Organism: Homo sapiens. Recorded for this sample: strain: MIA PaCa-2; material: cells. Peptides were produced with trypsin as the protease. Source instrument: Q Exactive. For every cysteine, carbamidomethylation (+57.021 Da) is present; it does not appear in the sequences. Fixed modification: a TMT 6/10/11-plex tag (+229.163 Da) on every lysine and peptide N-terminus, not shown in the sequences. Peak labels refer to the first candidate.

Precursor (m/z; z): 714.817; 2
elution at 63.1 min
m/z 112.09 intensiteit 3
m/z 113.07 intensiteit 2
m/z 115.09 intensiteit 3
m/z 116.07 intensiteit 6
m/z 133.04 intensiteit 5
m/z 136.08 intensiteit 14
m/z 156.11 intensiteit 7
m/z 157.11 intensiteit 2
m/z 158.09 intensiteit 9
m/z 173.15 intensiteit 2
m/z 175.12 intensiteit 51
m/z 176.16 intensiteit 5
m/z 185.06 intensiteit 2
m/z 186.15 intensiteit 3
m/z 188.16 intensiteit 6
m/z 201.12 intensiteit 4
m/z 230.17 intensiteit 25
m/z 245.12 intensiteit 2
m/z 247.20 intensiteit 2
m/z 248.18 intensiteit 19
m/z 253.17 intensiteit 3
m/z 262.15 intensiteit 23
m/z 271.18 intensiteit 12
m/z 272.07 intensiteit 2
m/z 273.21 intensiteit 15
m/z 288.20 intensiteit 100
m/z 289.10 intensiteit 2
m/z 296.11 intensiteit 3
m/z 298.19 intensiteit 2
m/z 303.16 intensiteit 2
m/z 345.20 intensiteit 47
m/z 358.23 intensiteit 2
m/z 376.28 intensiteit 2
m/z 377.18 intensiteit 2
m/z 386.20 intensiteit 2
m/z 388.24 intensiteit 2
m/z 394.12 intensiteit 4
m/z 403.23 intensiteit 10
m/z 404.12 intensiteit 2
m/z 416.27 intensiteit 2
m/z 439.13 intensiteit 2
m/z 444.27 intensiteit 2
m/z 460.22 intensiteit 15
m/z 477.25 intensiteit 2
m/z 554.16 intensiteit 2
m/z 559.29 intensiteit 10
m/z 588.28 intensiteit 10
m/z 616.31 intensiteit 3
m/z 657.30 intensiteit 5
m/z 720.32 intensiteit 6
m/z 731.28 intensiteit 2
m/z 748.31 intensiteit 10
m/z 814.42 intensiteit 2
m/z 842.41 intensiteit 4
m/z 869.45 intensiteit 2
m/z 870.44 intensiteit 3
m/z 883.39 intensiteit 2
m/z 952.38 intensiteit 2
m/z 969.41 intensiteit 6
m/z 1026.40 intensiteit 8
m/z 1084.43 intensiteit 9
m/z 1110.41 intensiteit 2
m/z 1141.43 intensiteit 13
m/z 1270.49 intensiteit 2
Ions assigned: 175.12 y1 +R | 288.20 y2 +I | 403.23 y3 +D | 969.41 y7 | 1084.43 y8 +D | 345.20 b1 +N[Deamidated] | 460.22 b2 +D | 588.28 b3 +Q | 748.31 b4 +C | 1026.40 b6 +YD | 1141.43 b7 +D | 157.11 y1-H2O | 158.09 y1-NH3 | 271.18 y2-NH3 | 386.20 y3-NH3 | 952.38 y7-NH3 | 731.28 b4-NH3 | 720.32 a4 | 289.10 int QC | 394.12 int YDD | 404.12 int DQC | 439.13 int CYD | 554.16 int CYDD | 112.09 immonium R-NH3 | 133.04 immonium C(cam) | 136.08 immonium Y | 230.17 whole tag
Likeliest peptide: N[Deamidated]DQCYDDIR
Confidence in the match: 99%
Modifications: deamidation on N1
Bond coverage: 7 of 8
Neutral mass: 1427.619 Da
Order not shown by the fragments: Y5-D6